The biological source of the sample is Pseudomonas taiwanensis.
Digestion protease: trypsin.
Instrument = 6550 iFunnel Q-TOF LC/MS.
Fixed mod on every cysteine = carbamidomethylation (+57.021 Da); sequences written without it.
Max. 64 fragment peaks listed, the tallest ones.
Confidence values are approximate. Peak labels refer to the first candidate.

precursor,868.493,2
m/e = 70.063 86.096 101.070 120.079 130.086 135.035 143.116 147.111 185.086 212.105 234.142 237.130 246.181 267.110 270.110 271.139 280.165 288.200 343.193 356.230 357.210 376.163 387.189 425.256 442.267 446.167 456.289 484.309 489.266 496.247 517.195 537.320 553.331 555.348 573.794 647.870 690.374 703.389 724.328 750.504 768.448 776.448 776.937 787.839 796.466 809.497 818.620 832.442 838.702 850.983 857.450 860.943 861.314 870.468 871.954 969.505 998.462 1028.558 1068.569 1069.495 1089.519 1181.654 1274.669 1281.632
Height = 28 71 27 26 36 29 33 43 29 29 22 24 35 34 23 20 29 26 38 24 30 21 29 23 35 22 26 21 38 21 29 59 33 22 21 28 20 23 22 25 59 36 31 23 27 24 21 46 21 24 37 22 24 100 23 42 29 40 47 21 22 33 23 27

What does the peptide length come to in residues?
Its length is 16 residues.

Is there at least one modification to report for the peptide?
No, nothing to report.

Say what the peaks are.
y1 +K 147.111; y2 +V 246.181; y4 +DQ 489.266; y6 +TL 703.389; y7 +E 832.442; y8 +H 969.505; y9 +V 1068.569; y10 +L 1181.654; y11²⁺ +L 647.870; y14²⁺ +GTV 776.448; b4 343.193; b5 +V 442.267; b6 +L 555.348; y1-NH3 130.086; y3-H2O 356.230; y3-NH3 357.210; L/I immonium 86.096; Q immonium 101.070

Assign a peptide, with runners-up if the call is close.
1. LAGTVLLVHETLDQVK: high

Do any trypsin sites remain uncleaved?
No, none.

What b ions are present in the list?
b4, b5 and b6.

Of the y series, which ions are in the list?
y1, y2, y4, y6, y7, y8, y9, y10, y11 and y14.